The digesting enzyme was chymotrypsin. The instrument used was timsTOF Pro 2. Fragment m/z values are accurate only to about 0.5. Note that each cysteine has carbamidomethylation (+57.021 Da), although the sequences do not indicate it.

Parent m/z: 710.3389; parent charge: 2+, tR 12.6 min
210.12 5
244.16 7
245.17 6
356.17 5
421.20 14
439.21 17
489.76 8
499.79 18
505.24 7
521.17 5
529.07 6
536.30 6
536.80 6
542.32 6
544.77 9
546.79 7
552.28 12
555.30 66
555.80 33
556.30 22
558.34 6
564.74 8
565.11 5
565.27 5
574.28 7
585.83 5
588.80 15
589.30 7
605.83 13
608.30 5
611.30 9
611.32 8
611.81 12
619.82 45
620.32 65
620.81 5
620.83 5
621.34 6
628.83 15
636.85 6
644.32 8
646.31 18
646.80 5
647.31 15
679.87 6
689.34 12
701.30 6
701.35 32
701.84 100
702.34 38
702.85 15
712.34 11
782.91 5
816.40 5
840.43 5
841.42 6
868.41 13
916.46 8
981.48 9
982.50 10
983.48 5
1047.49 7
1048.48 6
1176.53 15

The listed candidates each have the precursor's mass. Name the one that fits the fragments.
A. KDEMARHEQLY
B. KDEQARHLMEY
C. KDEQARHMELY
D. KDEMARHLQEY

Answer: D
Matched b and y ions: 10 for A, 8 for B, 7 for C and 13 for D.

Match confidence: very strong, 99%
Fragment assignments:
439.21 → y3
552.28 → y4
689.34 → y5
916.46 → y7
1047.49 → y8
1176.53 → y9
588.80 → y9++
646.31 → y10++
244.16 → b2
868.41 → b7
981.48 → b8
555.30 → b9++
619.82 → b10++
421.20 → y3-H2O
356.17 → b3-NH3
558.34 → b5-NH3
840.43 → a7
701.35 → parent-H2O++